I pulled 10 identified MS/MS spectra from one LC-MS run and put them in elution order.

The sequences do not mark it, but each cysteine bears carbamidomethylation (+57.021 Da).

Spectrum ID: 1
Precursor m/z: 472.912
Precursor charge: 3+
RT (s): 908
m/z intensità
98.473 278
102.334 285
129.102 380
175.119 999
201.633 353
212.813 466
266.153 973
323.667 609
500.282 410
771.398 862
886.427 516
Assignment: LRTEVGDDEARR
Certainty: probable, 90%
Bond coverage: 5 of 11
Fragment ions: [(175.12, "y1"), (201.63, "y3++"), (266.15, "y4++"), (323.67, "y5++"), (500.28, "b4"), (771.40, "b7"), (886.43, "b8")]

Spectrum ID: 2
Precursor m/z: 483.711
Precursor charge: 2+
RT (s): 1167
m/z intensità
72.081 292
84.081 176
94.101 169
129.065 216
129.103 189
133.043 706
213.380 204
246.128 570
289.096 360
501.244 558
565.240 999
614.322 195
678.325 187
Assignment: GACIGEM(ox)GR
Certainty: probable, 90%
Bond coverage: 3 of 8
Fragment ions: [(565.24, "y5"), (678.33, "y6"), (129.07, "b2"), (289.10, "b3"), (501.24, "y5-CH4SO"), (614.32, "y6-CH4SO"), (133.04, "imm C(cam)")]

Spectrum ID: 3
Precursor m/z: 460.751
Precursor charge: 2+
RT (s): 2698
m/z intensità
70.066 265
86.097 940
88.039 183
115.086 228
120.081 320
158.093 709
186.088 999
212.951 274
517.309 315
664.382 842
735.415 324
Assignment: NAAFAASLR
Certainty: probable, 90%
Bond coverage: 3 of 8
Fragment ions: [(517.31, "y5"), (664.38, "y6"), (735.42, "y7"), (186.09, "b2"), (158.09, "a2"), (86.10, "imm L/I"), (120.08, "imm F")]

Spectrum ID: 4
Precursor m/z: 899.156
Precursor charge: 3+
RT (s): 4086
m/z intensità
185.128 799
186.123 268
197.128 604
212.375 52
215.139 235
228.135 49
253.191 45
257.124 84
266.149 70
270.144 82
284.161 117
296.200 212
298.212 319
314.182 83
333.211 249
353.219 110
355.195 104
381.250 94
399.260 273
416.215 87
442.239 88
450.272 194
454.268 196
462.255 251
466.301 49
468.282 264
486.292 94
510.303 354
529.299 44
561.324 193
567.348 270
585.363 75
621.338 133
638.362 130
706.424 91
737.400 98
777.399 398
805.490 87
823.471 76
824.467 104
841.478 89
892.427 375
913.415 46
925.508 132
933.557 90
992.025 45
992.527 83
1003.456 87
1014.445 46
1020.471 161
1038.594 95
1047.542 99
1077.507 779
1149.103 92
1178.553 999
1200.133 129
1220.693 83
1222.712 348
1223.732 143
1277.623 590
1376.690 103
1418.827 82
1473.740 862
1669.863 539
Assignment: AIITSVQGAGKPVPVVTGQDSEVESVK
Certainty: confident, 99%
Bond coverage: 18 of 26
Fragment ions: [(333.21, "y3"), (462.26, "y4"), (561.32, "y5"), (777.40, "y7"), (892.43, "y8"), (1077.51, "y10"), (1178.55, "y11"), (1277.62, "y12"), (1376.69, "y13"), (1473.74, "y14"), (1669.86, "y16"), (992.03, "y20++"), (1149.10, "y23++"), (185.13, "b2"), (298.21, "b3"), (399.26, "b4"), (486.29, "b5"), (585.36, "b6"), (841.48, "b9"), (1222.71, "b13"), (1418.83, "b15"), (1003.46, "y9-NH3"), (1047.54, "y21-NH3++"), (381.25, "b4-H2O"), (468.28, "b5-H2O"), (567.35, "b6-H2O"), (823.47, "b9-H2O"), (186.12, "internal-GK"), (197.13, "internal-PV"), (215.14, "internal-IT"), (228.14, "internal-VQ"), (257.12, "internal-QGA"), (314.18, "internal-GAGK"), (416.22, "internal-TSVQ"), (454.27, "internal-PVVTG"), (992.53, "y20++ M+1")]

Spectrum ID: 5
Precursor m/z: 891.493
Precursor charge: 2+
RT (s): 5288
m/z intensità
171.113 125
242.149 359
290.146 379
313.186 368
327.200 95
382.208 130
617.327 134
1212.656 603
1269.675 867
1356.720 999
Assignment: VAAALSGPQSAIVLVDDR
Certainty: probable, 90%
Bond coverage: 8 of 17
Fragment ions: [(290.15, "y2"), (617.33, "y5"), (1212.66, "y11"), (1269.68, "y12"), (1356.72, "y13"), (171.11, "b2"), (242.15, "b3"), (313.19, "b4"), (327.20, "internal-AAAL")]

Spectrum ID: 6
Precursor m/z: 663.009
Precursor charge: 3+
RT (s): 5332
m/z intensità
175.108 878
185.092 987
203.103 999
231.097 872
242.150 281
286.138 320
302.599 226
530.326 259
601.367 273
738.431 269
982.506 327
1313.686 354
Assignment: TTTELQAFLDEHAGAGVVK
Certainty: probable, 90%
Bond coverage: 6 of 18
Fragment ions: [(530.33, "y6"), (601.37, "y7"), (738.43, "y8"), (982.51, "y10"), (1313.69, "y13"), (203.10, "b2"), (185.09, "b2-H2O"), (286.14, "b3-H2O"), (175.11, "a2"), (231.10, "internal-TE"), (242.15, "internal-LQ")]

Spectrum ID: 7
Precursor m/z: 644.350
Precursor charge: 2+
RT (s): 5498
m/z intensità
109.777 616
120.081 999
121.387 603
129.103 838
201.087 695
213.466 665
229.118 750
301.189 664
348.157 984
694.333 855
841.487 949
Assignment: EAFVGLLADAGKP
Certainty: probable, 90%
Bond coverage: 4 of 12
Fragment ions: [(301.19, "y3"), (841.49, "y9"), (201.09, "b2"), (348.16, "b3"), (120.08, "imm F")]

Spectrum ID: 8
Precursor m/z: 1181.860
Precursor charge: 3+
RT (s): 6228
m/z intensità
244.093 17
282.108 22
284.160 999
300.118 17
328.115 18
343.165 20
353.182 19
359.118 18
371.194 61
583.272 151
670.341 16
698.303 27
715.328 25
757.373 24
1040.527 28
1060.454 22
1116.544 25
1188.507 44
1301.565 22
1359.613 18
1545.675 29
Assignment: AALGGDETTEDQLDADNEAEEDTLKTLDPDSPPA
Certainty: probable, 90%
Bond coverage: 9 of 33
Fragment ions: [(284.16, "y3"), (371.19, "y4"), (583.27, "y6"), (698.30, "y7"), (1040.53, "y10"), (715.33, "b8"), (1060.45, "b11"), (1188.51, "b12"), (1301.57, "b13"), (353.18, "y4-H2O"), (244.09, "internal-DQ"), (282.11, "internal-PDS-H2O"), (300.12, "internal-PDS"), (328.12, "internal-DPD"), (343.17, "internal-LGGD"), (359.12, "internal-DNE")]

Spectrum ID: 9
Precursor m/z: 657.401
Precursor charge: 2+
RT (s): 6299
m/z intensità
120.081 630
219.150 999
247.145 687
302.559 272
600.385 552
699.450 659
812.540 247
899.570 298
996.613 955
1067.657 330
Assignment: FVAPSIVAGLALR
Certainty: confident, 99%
Bond coverage: 6 of 12
Fragment ions: [(600.39, "y6"), (699.45, "y7"), (812.54, "y8"), (899.57, "y9"), (996.61, "y10"), (1067.66, "y11"), (247.15, "b2"), (219.15, "a2"), (120.08, "imm F")]

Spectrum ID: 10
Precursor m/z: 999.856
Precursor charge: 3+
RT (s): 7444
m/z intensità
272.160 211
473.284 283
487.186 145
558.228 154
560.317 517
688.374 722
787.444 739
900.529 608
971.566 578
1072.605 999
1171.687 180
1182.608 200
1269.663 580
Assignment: TVAAGPGPDRFLSPEMEAVTALVQSGAVAR
Certainty: probable, 90%
Bond coverage: 10 of 29
Fragment ions: [(473.28, "y5"), (560.32, "y6"), (688.37, "y7"), (787.44, "y8"), (900.53, "y9"), (971.57, "y10"), (1072.61, "y11"), (1171.69, "y12"), (272.16, "b3"), (1269.66, "b13"), (487.19, "internal-PEME"), (558.23, "internal-PEMEA")]

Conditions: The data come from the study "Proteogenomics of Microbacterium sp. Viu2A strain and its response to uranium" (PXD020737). Sample: Microbacterium sp. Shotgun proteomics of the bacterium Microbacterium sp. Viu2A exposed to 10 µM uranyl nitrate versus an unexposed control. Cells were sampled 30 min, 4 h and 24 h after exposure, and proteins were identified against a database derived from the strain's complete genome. Sample conditions: strain: Viu2A. Enzyme: trypsin. Acquired on Q Exactive HF.